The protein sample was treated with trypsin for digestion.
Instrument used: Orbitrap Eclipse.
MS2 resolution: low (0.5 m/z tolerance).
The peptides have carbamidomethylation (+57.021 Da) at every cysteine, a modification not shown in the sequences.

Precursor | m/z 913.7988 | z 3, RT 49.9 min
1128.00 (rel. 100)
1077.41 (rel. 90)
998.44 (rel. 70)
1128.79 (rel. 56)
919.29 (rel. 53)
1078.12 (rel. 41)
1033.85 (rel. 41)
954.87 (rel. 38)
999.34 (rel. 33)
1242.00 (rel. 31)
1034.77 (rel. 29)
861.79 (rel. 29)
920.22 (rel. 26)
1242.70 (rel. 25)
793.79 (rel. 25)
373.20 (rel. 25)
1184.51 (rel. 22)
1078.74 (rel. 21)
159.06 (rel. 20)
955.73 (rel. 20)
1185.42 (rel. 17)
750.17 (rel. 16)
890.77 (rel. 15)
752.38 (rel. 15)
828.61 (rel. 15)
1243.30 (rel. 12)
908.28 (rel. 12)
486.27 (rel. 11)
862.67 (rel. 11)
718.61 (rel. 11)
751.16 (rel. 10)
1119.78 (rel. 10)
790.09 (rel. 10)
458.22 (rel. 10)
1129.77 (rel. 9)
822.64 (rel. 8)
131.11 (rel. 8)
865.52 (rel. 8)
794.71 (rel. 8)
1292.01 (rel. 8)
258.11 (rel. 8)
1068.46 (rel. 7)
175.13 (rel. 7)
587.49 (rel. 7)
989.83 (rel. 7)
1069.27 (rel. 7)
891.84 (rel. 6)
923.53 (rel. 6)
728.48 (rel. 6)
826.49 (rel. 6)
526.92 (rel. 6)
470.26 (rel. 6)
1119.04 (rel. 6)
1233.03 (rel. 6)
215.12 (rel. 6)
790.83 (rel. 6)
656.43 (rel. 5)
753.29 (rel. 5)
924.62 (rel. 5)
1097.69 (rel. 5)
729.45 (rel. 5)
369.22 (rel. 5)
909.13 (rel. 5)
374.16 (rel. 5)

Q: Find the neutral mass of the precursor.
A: It comes to 2738.375 Da, via (m/z − 1.00728) × 3.

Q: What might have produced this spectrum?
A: SAVDLTSASAGGHSPSGYSRPQQLPIR - 0.99

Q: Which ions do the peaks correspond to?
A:
131.11 a(2)
159.06 b(2)
175.13 y(1)
258.11 b(3)
373.20 b(4)
374.16 b(4) M+1
458.22 a(5)
486.27 b(5)
587.49 b(6)
656.43 b(7)-H2O
718.61 y(21)^3
750.17 y(13)^2
752.38 y(22)^3
790.09 y(23)^3
793.79 y(14)^2
890.77 y(16)^2
919.29 y(17)^2
954.87 y(18)^2
998.44 y(19)^2
1033.85 y(20)^2
1077.41 y(21)^2
1128.00 y(22)^2
1184.51 y(23)^2
1242.00 y(24)^2